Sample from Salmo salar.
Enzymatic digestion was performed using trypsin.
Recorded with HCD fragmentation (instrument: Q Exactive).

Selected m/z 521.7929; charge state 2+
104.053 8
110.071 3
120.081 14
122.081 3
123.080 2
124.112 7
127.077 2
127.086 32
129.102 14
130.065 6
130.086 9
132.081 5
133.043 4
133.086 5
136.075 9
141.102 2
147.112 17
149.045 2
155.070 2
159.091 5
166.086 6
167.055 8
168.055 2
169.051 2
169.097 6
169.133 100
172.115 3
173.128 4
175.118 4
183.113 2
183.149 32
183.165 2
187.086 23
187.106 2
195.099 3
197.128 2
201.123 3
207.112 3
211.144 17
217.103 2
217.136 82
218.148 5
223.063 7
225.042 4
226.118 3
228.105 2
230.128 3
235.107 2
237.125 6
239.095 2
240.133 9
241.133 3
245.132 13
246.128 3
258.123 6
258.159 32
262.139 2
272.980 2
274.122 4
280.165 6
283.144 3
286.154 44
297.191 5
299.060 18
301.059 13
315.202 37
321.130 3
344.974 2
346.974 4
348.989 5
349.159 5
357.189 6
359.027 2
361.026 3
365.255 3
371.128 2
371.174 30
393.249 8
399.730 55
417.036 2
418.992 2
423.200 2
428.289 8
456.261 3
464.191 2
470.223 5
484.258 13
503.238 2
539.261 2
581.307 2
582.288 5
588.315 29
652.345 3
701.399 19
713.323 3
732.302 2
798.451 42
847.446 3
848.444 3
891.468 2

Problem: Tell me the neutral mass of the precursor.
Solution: First m/z − 1.00728, then × 2: 1041.571 Da.

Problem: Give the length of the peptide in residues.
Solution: The peptide has 9 residues.

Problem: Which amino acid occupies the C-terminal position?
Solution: Residue: lysine (K).

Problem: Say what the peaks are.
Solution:
104.05: imm M
129.10: y1-H2O
130.09: y1-NH3
133.04: imm C(cam)
147.11: y1
201.12: y2-NH3
217.14: a2
218.15: y2
245.13: b2
297.19: y3-H2O
315.20: y3
371.17: internal PLC[Carbamidomethyl]
399.73: y7^2
428.29: y4
484.26: internal PLC[Carbamidomethyl]L
581.31: internal PLC[Carbamidomethyl]LP
588.32: y5
652.35: internal PLC[Carbamidomethyl]LPA
701.40: y6
798.45: y7

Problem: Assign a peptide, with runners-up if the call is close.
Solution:
- IMPLC[Carbamidomethyl]LPAK (prob. 99%)

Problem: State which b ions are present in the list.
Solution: b2.

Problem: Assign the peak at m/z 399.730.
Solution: The ion y7^2 accounts for m/z 399.730: the last 7 residues (PLCLPAK), charge 2+.

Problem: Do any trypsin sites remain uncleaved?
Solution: No missed sites.

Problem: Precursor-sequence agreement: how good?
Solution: The calculated m/z comes out at 521.7930, for an error of -0.2 ppm.